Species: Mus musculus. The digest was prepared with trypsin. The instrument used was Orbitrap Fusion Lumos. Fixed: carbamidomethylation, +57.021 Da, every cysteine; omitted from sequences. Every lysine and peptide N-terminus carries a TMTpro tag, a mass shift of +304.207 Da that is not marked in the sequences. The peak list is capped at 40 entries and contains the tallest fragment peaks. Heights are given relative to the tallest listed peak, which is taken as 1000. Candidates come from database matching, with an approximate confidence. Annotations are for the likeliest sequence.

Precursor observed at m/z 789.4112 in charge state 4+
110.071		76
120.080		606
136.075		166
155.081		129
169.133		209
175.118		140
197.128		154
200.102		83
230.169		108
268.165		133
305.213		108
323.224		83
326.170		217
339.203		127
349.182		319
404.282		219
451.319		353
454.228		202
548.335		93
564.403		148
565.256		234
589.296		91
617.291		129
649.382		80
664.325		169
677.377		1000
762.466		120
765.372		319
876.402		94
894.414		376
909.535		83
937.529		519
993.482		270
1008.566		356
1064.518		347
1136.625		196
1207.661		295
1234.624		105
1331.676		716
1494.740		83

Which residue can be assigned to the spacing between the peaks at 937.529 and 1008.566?
A gap of 71.037 fits alanine (A), residue mass 71.037.

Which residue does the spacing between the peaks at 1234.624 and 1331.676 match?
The separation is 97.052, consistent with proline (P) at residue mass 97.053.

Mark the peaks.
175.12 y1 +R, 349.18 y3 +SS, 565.26 y5 +TD, 664.33 y6 +V, 765.37 y7 +T, 894.41 y8 +E, 993.48 y9 +V, 1064.52 y10 +A, 1234.62 y12 +GI, 1331.68 y13 +P, 1494.74 y14 +Y, 404.28 b1 +V, 548.34 b3 +SG, 677.38 b4 +E, 937.53 b6 +LF, 1008.57 b7 +A, 1136.63 b8 +Q, 1207.66 b9 +A, 876.40 y8-H2O, 649.38 a4, 909.54 a6, 155.08 PG internal, 169.13 PV-CO internal, 197.13 PV internal, 200.10 AQ internal, 268.17 APV internal, 326.17 PVE internal, 339.20 PGIA internal, 454.23 PVEQ internal, 617.29 PVEQY internal, 120.08 imm(F), 136.08 imm(Y), 305.21 cleaved tag

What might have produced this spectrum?
VSGELFAQAPVEQYPGIAVETVTDSSR, probability 0.99

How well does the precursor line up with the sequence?
Calc. m/z 789.4111, error +0.1 ppm.

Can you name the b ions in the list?
b1, b3, b4, b6, b7, b8 and b9.

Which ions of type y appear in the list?
y1, y3, y5, y6, y7, y8, y9, y10, y12, y13 and y14.